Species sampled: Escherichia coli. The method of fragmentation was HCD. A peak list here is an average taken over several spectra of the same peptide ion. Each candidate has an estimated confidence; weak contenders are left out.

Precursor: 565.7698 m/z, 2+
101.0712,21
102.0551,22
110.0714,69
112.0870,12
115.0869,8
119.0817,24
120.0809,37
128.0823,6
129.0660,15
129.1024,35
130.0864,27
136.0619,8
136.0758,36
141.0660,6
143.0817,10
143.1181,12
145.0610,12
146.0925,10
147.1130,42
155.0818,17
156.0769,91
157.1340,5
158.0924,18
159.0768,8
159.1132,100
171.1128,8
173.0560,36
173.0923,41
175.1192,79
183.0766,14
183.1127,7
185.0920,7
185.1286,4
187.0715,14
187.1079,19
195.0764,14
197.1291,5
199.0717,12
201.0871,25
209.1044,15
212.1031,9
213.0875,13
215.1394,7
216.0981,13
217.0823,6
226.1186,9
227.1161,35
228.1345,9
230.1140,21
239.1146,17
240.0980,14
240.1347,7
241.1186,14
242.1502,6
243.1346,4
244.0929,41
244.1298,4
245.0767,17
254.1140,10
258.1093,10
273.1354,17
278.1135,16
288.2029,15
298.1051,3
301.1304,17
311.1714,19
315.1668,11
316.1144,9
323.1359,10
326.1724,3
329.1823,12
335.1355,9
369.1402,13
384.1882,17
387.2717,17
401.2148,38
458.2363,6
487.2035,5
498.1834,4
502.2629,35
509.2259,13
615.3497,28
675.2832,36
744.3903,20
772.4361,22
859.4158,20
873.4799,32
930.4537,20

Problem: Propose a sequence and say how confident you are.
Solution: {"EAADELTPER": 0.99}

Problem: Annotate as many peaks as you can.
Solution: 175.12 -> y1; 401.21 -> y3; 502.26 -> y4; 615.35 -> y5; 744.39 -> y6; 859.42 -> y7; 930.45 -> y8; 201.09 -> b2; 158.09 -> y1-17; 384.19 -> y3-17; 183.08 -> b2-18; 254.11 -> b3-18; 369.14 -> b4-18; 498.18 -> b5-18; 102.06 -> a1; 173.09 -> a2; 244.13 -> a3; 258.11 -> internal-AAD; 298.11 -> internal-ADE-18; 316.11 -> internal-ADE; 112.09 -> immonium R-17

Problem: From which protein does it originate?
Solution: Transcriptional repressor PaaX (paaX, P76086), residues 215 to 224.

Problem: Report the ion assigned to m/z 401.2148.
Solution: The peak at m/z 401.2148 is the ion y3, which here means the last 3 residues (PER), charge 1+.

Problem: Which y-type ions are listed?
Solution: y1, y3, y4, y5, y6, y7 and y8.

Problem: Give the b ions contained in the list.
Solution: b2.